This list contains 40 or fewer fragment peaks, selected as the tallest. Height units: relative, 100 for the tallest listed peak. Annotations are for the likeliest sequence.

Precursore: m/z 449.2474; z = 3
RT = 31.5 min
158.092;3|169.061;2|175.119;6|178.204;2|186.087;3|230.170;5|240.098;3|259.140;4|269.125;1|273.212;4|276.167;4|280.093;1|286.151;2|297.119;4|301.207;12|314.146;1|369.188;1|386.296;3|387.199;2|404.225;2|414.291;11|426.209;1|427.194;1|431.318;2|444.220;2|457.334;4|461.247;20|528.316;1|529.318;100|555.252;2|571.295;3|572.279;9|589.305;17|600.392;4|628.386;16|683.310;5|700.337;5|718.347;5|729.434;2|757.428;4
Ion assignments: 529.318 (b3); 461.247 (y4); 589.305 (y5); 628.386 (b4); 301.207 (b1); 414.291 (b2); 572.279 (y5-NH3); 175.119 (y1); 718.347 (y6); 230.170 (tag ion); 700.337 (y6-H2O); 276.167 (y2); 259.140 (y2-NH3); 757.428 (b5); 273.212 (a1); 600.392 (a4); 158.092 (y1-NH3); 386.296 (a2); 186.087 (int(QG)); 571.295 (y5-H2O); 387.199 (y3-NH3); 286.151 (y5-H2O(2+)); 444.220 (y4-NH3); 729.434 (a5); 404.225 (y3); 314.146 (int(QGQ))
Candidate: [TMT6plex]-AIDVEQGQTR 0.99
Modified residues: a TMT 6/10/11-plex tag on the N-terminus
Chemical formula: C53[13C]4H97N16[15N]O20
Error: +0.3 ppm
Share of listed intensity explained: 89%
Bonds covered: 9 of 9
Protein match: Fumarylacetoacetase (Fah, P35505)
Taxon: Mus musculus

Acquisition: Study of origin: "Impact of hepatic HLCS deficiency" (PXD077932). Organism(s): Mus musculus. Sample conditions: run type: fraction series; material: liver; genotype: Hlcs floxed; time: 24 h fasted; tmt mix: eGFP-injected control and iCre-injected Hlcs liver knockout; fraction: 11. Protein cleavage by trypsin. Spectra were recorded on Orbitrap Fusion Lumos using HCD fragmentation.